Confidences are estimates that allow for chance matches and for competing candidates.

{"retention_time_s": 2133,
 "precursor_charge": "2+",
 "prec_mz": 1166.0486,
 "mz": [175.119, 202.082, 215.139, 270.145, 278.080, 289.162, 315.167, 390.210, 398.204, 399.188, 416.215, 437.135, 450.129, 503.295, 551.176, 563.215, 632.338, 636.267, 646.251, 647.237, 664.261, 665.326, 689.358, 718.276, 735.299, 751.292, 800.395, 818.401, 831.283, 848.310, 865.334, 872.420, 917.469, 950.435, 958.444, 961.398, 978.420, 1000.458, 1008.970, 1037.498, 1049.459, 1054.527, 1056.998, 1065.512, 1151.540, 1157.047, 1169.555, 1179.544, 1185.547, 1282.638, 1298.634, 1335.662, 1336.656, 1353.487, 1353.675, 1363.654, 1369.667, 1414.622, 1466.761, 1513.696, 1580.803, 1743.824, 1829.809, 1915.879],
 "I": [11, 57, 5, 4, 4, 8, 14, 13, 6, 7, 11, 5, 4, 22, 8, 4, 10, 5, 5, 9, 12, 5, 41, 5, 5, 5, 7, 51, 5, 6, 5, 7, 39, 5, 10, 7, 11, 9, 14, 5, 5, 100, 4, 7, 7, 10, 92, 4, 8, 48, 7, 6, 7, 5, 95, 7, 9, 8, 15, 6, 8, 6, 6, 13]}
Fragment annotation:
175.12 → y1
289.16 → y2
390.21 → y3
503.30 → y4
632.34 → y5
689.36 → y6
818.40 → y7
917.47 → y8
1054.53 → y9
1169.56 → y10
1282.64 → y11
1353.68 → y12
1466.76 → y13
1580.80 → y14
1743.82 → y15
872.42 → y15++
1915.88 → y17
958.44 → y17++
1008.97 → y18++
1065.51 → y19++
202.08 → b2
315.17 → b3
416.22 → b4
751.29 → b7
865.33 → b8
978.42 → b9
1049.46 → b10
1414.62 → b13
1513.70 → b14
800.40 → y7-H2O
1037.50 → y9-NH3
1151.54 → y10-H2O
1335.66 → y12-H2O
1336.66 → y12-NH3
1000.46 → y18-NH3++
1057.00 → y19-NH3++
398.20 → b4-H2O
399.19 → b4-NH3
848.31 → b8-NH3
961.40 → b9-NH3
1157.05 → precursor-H2O++
215.14 → int(IT)
278.08 → int(M(+31.99)N)
437.14 → int(TGDM(+31.99))
450.13 → int(GDM(+31.99)N)
First choice: SNITGDM(+31.99)NIAIDHVEGELTNR
Confidence: highly likely, 90%
Precursor error: +0.8 ppm | Share of listed intensity explained: 88% | Source protein: T9SS type A sorting domain-containing protein (Fjoh_3108, A5FF99) | Order not shown by the fragments: S1-N2, G5-D6

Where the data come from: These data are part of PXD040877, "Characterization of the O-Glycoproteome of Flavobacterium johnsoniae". Sample from Flavobacterium johnsoniae UW101. Recorded for this sample: strain: UW101; extract: SDS-PAGE gel bands, trypsin digest. Proteolytic enzyme: trypsin. Spectra were acquired on Orbitrap Fusion Lumos.